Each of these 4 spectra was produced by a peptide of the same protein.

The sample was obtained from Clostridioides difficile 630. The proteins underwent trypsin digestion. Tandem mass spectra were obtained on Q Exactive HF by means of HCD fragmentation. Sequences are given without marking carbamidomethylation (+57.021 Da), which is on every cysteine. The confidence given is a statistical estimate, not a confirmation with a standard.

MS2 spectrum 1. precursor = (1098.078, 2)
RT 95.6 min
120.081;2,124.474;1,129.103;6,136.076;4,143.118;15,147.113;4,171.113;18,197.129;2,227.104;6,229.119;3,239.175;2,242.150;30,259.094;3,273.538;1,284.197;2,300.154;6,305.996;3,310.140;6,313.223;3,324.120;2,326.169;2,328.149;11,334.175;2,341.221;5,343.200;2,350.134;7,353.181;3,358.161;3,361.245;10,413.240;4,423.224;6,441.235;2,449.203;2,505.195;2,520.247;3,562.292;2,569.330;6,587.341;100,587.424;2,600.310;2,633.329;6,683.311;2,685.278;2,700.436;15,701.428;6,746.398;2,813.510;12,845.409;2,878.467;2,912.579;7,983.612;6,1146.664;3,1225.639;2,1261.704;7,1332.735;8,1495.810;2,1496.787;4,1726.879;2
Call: GLAVEETYADYAVLIPETIK
Match probability: 0.99
Identified fragments: y1-H2O (129.10), Imm-Y (136.08), a2 (143.12), y1 (147.11), b2 (171.11), PE internal (227.10), VE internal (229.12), b3 (242.15), EE internal (259.09), LAV internal (284.20), AVE internal (300.15), PET-H2O internal (310.14), a4 (313.22), PET internal (328.15), YAV internal (334.18), b4 (341.22), YAD internal (350.13), VEE internal (358.16), y3 (361.25), LAVE internal (413.24), IPET internal (441.24), DYAV internal (449.20), y5-H2O (569.33), y5 (587.34), y7 (813.51), b8-H2O (845.41), y8 (912.58), y9 (983.61), y11 (1261.70), y12 (1332.74), y13 (1495.81)

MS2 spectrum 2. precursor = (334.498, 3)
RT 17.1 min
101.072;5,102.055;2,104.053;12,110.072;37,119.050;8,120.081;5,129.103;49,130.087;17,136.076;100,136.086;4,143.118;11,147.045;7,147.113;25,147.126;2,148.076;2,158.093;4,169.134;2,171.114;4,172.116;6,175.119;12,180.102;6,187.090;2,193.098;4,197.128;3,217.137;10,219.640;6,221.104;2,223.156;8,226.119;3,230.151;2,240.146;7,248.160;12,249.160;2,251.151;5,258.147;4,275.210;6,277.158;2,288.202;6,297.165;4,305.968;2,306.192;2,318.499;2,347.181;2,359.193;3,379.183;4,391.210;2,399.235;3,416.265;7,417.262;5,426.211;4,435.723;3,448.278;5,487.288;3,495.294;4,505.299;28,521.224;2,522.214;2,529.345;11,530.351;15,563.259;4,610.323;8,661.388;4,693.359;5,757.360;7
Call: MIM(+15.99)DGYKK
Match probability: 0.99
Identified fragments: Imm-M (104.05), y1-H2O (129.10), y1-NH3 (130.09), Imm-Y (136.08), y1 (147.11), a2 (217.14), y3²⁺ (219.64), y2 (275.21), y6-CH4SO²⁺ (347.18), y6²⁺ (379.18), y7²⁺ (435.72), y4 (495.29), y5 (610.32), y6-CH4SO (693.36), y6 (757.36)

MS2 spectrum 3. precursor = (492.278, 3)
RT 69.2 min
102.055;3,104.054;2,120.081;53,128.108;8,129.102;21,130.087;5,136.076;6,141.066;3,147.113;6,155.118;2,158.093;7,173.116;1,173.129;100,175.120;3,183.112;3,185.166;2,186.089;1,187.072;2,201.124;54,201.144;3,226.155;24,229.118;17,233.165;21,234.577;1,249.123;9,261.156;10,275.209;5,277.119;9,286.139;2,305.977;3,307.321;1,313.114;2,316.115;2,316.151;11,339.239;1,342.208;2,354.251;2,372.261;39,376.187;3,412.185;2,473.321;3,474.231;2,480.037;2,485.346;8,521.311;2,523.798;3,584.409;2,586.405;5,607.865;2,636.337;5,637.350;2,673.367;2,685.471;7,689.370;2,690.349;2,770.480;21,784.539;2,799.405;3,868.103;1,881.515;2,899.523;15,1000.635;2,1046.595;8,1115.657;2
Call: SIDLFEGEVLPKK
Match probability: 0.99
Identified fragments: Imm-E (102.06), Imm-F (120.08), y1-H2O (129.10), y1-NH3 (130.09), y1 (147.11), a2 (173.13), b2-H2O (183.11), EG internal (187.07), b2 (201.12), PK internal (226.16), ID internal (229.12), FE-CO internal (249.12), y2 (275.21), FE internal (277.12), GEV internal (286.14), EGE internal (316.12), b3 (316.15), LPK internal (339.24), y3-H2O (354.25), y3 (372.26), DLF internal (376.19), y4 (485.35), y9²⁺ (523.80), y5 (584.41), y7 (770.48), y8-H2O (881.52), y8 (899.52), y9 (1046.60)
Likely also present: FIVDGGTVVLAVRK [z=3] - y4 (473.32), y5 (586.41), y6 (685.47), b7 (690.35), y7 (784.54)

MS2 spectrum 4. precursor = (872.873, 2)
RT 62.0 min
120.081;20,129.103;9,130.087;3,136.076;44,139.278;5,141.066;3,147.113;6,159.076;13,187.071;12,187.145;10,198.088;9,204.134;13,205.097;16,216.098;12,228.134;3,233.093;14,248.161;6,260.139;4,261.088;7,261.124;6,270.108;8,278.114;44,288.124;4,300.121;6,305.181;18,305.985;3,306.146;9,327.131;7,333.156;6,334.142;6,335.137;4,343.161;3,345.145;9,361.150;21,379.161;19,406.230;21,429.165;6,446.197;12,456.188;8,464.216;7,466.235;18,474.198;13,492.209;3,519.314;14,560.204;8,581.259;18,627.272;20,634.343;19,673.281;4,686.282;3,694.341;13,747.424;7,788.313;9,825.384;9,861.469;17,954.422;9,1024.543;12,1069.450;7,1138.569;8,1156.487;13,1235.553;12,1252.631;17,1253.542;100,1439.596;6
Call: FGTGEPSDEMIDSMTK
Match probability: 0.99
Identified fragments: Imm-F (120.08), y1-H2O (129.10), y1-NH3 (130.09), y1 (147.11), GTG-H2O internal (198.09), b2 (205.10), GTG internal (216.10), y2 (248.16), PSD internal (300.12), b3 (306.15), EPSD internal (429.17), a5 (464.22), y4 (466.24), b5-H2O (474.20), b5 (492.21), PSDEM internal (560.20), y5 (581.26), y11²⁺ (627.27), PSDEMI internal (673.28), y6 (694.34), y7 (825.38), y8 (954.42), y9 (1069.45), y10 (1156.49), y11 (1253.54), y13 (1439.60)
Likely also present: YNTLNNYNIDLTTGK [z=2] - y2 (204.13), b2 (278.11), y3 (305.18), b3 (379.16), y4 (406.23), y5 (519.31), y6 (634.34), y7 (747.42), y8 (861.47), y10 (1138.57)

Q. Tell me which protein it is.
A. 4-hydroxybutyrate dehydrogenase (4-hydroxybutanoate:NAD+ oxidoreductase) (4hbD, Q185L3).

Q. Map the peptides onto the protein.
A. FGTGEPSDEMIDSMTK (57-72), SIDLFEGEVLPKK (105-117), GLAVEETYADYAVLIPETIK (150-169), MIMDGYKK (210-217).

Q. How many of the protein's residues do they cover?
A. Coverage 15% (57/372 residues).